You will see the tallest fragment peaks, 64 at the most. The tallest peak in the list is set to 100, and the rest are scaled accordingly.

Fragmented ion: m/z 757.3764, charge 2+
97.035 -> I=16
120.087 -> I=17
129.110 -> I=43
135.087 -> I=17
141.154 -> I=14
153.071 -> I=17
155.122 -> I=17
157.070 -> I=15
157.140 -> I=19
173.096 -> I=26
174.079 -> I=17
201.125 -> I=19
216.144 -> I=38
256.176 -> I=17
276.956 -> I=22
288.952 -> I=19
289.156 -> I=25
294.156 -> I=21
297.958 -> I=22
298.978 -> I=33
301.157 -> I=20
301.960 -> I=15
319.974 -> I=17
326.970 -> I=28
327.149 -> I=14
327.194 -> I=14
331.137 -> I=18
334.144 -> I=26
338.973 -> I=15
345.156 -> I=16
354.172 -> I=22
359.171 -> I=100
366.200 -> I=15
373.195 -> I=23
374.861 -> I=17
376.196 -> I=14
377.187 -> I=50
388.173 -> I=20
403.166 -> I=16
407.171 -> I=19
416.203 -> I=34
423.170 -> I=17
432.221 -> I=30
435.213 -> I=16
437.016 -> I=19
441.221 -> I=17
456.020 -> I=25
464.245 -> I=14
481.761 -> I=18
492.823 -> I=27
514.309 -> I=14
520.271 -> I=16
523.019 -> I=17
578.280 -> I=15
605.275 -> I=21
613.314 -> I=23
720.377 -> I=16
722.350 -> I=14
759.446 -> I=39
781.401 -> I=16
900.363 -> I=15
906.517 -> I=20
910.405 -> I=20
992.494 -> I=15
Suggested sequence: EAGFEVYNVAEASK
Assignment confidence: low, 60%
Other contenders: none of these (low, 40%)
Measured neutral mass: 1512.738 Da
Peaks accounted for: y(8)(2+) = 441.221, b(8) = 910.405, y(4)-18 = 416.203, y(8)-18(2+) = 432.221, y(9)-18(2+) = 481.761, a(2) = 173.096

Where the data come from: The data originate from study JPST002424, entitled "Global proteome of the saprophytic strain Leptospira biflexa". Digestion enzyme: trypsin. Instrument of acquisition: Q Exactive.